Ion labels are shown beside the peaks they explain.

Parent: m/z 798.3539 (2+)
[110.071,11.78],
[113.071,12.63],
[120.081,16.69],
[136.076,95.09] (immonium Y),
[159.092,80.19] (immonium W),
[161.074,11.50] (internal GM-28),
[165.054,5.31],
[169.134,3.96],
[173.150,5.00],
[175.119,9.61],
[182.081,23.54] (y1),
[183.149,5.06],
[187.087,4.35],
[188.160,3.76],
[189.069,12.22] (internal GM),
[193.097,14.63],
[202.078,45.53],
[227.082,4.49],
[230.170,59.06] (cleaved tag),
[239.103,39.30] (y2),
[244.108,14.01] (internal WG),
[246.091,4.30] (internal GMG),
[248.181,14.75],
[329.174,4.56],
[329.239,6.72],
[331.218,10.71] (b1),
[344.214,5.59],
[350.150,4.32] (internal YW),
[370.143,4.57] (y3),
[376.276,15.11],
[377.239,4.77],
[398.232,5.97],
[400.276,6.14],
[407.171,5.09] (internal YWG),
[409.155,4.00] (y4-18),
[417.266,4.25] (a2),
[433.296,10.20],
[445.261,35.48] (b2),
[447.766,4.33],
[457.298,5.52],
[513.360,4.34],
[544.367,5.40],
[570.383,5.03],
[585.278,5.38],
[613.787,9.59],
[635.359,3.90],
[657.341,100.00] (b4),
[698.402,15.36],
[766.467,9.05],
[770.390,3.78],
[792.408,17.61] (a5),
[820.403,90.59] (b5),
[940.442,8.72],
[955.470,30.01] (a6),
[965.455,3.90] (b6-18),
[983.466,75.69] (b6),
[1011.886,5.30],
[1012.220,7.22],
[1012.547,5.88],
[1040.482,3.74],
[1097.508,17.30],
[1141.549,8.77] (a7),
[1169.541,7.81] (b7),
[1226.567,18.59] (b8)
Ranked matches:
* (+229.16)-TNPDYYWGMGY, probability 0.99
Modified residues: a TMT 6/10/11-plex tag on the N-terminus
Elemental formula: C72[13C]4H99N14[15N]O21S
Theoretical neutral mass: 1594.6965 Da
Bond coverage: 9 of 10
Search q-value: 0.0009
Observed mass: 1594.693 Da
Specificity: one end was not made by the enzyme
Order not fixed by the main ion series: P3-D4

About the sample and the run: The material is from Chryseobacterium sp. P567. Cells lysed in 8 M urea/1% SDS with sonication, BCA quantified, reduced, alkylated, digested; peptides TMT-labelled, pooled, fractionated by high-pH C18 UPLC; fractions analysed on Orbitrap Exploris 480. Recorded for this sample: strain: WX1; material: cells; time: 24 h; medium: doxycycline degradation medium. Peptides were generated by digestion with trypsin. Fragment spectra were generated by HCD and measured on Orbitrap Exploris 480.